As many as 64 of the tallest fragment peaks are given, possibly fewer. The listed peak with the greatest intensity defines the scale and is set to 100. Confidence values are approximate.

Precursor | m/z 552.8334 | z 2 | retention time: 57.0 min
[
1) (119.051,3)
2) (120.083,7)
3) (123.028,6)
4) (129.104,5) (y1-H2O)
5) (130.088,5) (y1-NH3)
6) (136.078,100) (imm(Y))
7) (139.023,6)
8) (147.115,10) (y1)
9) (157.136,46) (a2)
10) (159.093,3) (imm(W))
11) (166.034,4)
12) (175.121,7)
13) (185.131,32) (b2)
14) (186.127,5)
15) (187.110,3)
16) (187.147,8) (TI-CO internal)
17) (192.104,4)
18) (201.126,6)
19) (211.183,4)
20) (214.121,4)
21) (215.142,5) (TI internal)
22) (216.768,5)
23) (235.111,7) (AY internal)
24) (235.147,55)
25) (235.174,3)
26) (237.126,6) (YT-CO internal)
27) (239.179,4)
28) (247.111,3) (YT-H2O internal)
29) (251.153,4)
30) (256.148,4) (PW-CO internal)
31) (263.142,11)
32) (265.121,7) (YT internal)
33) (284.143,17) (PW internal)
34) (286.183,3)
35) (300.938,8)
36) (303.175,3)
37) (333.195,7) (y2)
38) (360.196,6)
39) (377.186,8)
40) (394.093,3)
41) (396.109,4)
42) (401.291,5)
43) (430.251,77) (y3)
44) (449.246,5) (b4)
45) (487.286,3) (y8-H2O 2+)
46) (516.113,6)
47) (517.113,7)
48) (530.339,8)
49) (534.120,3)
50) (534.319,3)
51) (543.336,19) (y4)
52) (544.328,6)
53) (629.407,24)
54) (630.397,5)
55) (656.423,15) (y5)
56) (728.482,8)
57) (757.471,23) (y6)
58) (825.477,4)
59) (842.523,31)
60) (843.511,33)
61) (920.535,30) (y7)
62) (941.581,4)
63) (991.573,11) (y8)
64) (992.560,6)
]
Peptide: LAYTILPWK (prob. 0.99)
Modified residues: none | Bond coverage: 8 of 8 | Stretches of unproven order: none
Probable co-eluting peptide: YVNVVELLR [z=2] - 175.121 [y1], 263.142 [b2], 377.186 [b3], 401.291 [y3], 530.339 [y4], 629.407 [y5], 842.523 [y7]

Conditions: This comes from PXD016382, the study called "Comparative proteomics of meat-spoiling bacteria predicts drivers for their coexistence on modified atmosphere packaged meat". Conditions of this sample: material: bacterial cells; medium: meat simulation medium; time: exponential growth phase. enzyme=trypsin. The spectra come from Q Exactive HF-X, and fragmentation was by HCD.